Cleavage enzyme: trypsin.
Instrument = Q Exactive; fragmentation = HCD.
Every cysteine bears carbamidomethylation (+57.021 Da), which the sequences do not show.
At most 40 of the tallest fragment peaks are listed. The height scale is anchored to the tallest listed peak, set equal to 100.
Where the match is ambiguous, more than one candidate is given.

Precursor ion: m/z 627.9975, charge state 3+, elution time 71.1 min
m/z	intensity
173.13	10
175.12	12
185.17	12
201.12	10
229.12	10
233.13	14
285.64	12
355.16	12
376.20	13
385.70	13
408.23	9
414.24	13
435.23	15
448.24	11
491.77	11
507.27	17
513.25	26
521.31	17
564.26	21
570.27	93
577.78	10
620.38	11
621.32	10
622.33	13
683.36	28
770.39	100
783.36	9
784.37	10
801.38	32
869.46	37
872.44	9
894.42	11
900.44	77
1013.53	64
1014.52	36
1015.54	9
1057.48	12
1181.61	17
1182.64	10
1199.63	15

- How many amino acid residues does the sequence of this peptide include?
  17 amino acid residues.

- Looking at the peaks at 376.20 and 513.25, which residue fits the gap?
  The gap is 137.05, which matches histidine (H), residue mass 137.06.

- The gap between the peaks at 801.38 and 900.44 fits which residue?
  Subtraction gives 99.06, which matches the residue mass of valine (V) (99.07).

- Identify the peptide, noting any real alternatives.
  1. EAVREDTVLVSIGHSNR, probability 99%

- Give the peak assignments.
  175.12 y1 +R, 376.20 y3 +SN, 513.25 y4 +H, 570.27 y5 +G, 285.64 y5++, 683.36 y6 +I, 770.39 y7 +S, 385.70 y7++, 869.46 y8 +V, 435.23 y8++, 491.77 y9++ +L, 801.38 b7, 900.44 b8 +V, 1013.53 b9 +L, 507.27 b9++, 1199.63 b11 +VS, 783.36 b7-H2O, 1181.61 b11-H2O, 872.44 a8, 173.13 int(TV-CO), 201.12 int(TV)

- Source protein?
  cysteine desulfurase (nifS2, O66947), residues 143 to 159.

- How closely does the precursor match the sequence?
  Since the calculated m/z is 627.9974, the error works out to +0.1 ppm.

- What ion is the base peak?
  The peak at m/z 770.39 is y7: the last 7 residues (SIGHSNR), charge 1+.

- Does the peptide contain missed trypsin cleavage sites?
  1 altogether: after R4.